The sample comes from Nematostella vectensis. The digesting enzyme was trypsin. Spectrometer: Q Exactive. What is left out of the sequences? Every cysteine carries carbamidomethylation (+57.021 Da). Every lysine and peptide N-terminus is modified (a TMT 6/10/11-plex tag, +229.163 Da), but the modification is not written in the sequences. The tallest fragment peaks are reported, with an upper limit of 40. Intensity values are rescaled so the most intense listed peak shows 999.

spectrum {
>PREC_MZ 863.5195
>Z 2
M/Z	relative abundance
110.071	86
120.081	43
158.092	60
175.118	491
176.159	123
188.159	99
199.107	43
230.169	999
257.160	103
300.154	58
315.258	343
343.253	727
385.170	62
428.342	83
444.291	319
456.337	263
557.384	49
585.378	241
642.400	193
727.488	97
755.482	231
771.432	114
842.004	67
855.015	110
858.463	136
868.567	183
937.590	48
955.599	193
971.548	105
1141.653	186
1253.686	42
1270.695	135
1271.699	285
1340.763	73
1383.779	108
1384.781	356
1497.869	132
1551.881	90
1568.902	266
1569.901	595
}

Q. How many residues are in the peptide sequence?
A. Length: 14 residues.

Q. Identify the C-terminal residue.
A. R (arginine).

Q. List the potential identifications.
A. LIEGLLSPTEGIVR
Conf.: very strong, 99%

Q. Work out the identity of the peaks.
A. 230.169 = cleaved tag; 343.253 = b1; 175.118 = y1; 315.258 = a1; 444.291 = y4; 456.337 = b2; 585.378 = b3; 755.482 = b5; 642.400 = b4; 955.599 = b7; 1141.653 = y11; 868.567 = b6; 858.463 = y8; 1270.695 = y12; 771.432 = y7; 1383.779 = y13; 971.548 = y9; 257.160 = y2-NH3; 727.488 = a5; 428.342 = a2; 385.170 = int. PTEG; 158.092 = y1-NH3; 300.154 = int. IEG; 557.384 = a3; 937.590 = b7-H2O; 199.107 = int. PT

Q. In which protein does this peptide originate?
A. ATP-binding cassette sub-family F member 2 (NEMVEDRAFT_v1g244883, A7SFE5), residues 403 to 416.